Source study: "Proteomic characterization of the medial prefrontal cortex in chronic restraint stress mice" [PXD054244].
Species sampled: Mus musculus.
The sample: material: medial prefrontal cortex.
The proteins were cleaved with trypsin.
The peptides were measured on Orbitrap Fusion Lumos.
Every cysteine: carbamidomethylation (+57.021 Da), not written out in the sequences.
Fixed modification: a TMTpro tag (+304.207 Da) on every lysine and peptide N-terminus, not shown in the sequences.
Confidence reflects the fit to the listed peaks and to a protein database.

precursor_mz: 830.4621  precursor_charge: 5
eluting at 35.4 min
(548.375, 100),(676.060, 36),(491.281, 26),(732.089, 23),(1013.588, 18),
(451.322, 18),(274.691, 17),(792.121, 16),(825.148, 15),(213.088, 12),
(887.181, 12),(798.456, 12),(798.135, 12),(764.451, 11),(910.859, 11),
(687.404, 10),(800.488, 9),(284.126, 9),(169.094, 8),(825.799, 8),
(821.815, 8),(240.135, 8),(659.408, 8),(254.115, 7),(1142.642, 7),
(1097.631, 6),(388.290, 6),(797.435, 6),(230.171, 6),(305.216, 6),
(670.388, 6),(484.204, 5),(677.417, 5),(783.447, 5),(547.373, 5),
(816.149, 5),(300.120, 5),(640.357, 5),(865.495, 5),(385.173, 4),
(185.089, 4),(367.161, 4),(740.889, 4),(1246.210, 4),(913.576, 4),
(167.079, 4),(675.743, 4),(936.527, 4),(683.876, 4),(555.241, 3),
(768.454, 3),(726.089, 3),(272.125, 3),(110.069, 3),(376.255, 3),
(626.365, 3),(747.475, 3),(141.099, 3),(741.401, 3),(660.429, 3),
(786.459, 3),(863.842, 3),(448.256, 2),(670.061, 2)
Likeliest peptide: ADPVLLNNHSNLKPAPTVPAAPSSPDATSEPK
Est. probability: 90%
Modified residues: only the fixed ones
Chemical formula: C165[13C]21H302N42[15N]6O57
Precursor mass error: +0.1 ppm
Bond coverage: 11 of 31
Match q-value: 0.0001
Protein match: Cell cycle exit and neuronal differentiation protein 1 (Cend1, Q9JKC6)
Protein positions: 67-98
Taxon: Mus musculus
Measured neutral mass: 4147.274 Da
Residues whose order the peaks leave open: P3-V4, N7-D26
Fragment matches:
y2: 548.38
b2: 491.28
y1: 451.32
y2²⁺: 274.69
y4: 764.45
b4: 687.40
b5: 800.49
internal PDA: 284.13
internal PAA: 240.14
y3-H2O: 659.41
internal PSS-H2O: 254.12
cleaved tag: 305.22
internal PSSPD: 484.20
y3: 677.42
internal SPD: 300.12
y5: 865.50
internal PDAT: 385.17
b6: 913.58
y6: 936.53
internal PSSPDA: 555.24
internal PSS: 272.13
b1: 376.26
internal SNLK: 747.48